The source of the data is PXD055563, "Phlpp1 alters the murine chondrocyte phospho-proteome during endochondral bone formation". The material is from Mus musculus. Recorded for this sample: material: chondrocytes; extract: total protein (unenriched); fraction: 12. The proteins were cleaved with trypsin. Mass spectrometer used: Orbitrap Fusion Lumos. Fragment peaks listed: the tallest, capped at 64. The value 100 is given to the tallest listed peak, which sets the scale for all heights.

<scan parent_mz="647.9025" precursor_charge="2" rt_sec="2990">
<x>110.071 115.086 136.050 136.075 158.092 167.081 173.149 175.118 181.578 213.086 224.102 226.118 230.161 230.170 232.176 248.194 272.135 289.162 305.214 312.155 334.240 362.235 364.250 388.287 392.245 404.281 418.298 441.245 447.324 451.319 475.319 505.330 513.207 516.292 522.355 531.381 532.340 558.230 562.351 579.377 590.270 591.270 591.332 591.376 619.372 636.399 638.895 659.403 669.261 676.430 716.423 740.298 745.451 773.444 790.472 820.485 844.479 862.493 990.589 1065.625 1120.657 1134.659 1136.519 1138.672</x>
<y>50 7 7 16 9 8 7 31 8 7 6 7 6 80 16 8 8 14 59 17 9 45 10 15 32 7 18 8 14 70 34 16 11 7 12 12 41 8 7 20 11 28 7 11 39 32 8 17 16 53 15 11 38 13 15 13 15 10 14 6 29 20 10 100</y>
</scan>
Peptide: [TMTpro]-VTGGPGAK[TMTpro] (99%)
Calculated mass: 1293.7902 Da | Precursor mass error: +0.2 ppm | Matched intensity: 32% | Backbone bonds with an ion: 7 of 7 | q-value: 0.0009 | From protein: Olfactomedin-like protein 3 (Olfml3, Q8BK62) | Organism: Mus musculus | Order taken from the database: none
Peak identities: 451.319 is y1; 305.214 is tag ion; 676.430 is y4; 619.372 is b4; 745.451 is a6; 579.377 is y3; 659.403 is y4-NH3; 505.330 is b2; 716.423 is b5; 844.479 is b7; 790.472 is y6; 773.444 is b6; 522.355 is y2; 591.376 is a4; 638.895 is parent-H2O++; 404.281 is b1; 226.118 is int PGA; 562.351 is b3